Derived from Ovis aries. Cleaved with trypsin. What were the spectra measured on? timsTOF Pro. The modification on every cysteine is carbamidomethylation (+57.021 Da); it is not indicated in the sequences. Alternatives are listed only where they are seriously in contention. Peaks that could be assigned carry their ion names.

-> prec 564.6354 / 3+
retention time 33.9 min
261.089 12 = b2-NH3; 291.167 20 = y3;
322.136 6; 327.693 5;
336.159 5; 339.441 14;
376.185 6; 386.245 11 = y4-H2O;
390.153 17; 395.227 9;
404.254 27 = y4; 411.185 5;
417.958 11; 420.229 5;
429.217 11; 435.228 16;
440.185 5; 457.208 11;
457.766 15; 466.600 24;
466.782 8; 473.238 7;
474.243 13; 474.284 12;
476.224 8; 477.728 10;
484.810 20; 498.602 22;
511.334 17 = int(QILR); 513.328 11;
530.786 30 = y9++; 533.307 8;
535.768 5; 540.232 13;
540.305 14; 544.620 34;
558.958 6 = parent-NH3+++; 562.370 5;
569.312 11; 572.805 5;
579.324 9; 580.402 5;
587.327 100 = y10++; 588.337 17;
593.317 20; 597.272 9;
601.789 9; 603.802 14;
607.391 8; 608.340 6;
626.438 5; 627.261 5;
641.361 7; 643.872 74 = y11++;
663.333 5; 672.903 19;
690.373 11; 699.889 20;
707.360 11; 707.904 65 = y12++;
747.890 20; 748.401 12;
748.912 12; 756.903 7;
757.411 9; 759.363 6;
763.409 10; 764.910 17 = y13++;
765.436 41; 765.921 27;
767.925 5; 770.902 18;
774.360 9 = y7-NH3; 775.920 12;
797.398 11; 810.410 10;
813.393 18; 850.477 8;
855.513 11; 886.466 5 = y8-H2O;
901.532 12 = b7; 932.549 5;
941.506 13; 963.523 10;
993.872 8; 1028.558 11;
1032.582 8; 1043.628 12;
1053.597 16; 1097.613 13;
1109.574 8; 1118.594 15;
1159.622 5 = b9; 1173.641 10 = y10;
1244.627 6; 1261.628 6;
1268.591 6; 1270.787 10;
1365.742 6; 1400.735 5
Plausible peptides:
1. YNQILRIEEELGSK (prob. 0.99)
Modifications: none | Precursor error: -2.7 ppm | Backbone bonds with an ion: 9 of 13 | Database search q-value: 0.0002 | Order not shown by the fragments: R6-I7, G12-K14